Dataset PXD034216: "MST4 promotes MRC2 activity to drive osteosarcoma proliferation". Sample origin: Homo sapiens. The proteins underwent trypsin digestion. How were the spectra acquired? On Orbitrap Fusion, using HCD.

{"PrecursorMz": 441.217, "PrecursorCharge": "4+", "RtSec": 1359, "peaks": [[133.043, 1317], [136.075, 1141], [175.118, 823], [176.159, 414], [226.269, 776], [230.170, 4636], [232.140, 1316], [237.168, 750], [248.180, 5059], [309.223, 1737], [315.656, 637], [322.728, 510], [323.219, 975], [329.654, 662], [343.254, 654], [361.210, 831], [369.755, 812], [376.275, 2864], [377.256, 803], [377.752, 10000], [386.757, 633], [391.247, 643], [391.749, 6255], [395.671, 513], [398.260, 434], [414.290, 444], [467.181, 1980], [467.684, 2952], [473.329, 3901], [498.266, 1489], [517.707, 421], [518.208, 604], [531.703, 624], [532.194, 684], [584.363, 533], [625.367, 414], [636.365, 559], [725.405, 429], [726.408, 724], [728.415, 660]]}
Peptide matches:
1. [TMT6plex]-MHC[Carbamidomethyl]C[Carbamidomethyl]DEVQPK[TMT6plex] [high]
Formula: C67[13C]8H122N18[15N]2O22S3 | Monoisotopic mass: 1760.8414 Da | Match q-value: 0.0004 | Protein match: DNA replication licensing factor MCM6 (MCM6, Q14566) | Location: 634-643 | Protein's organism: Homo sapiens
Ions assigned:
133.043,imm(C(cam))
230.170,whole tag
237.168,y2++
329.654,b3++
361.210,b1
376.275,y1
467.181,b5++
473.329,y2
498.266,b2
531.703,b6++
584.363,y3-NH3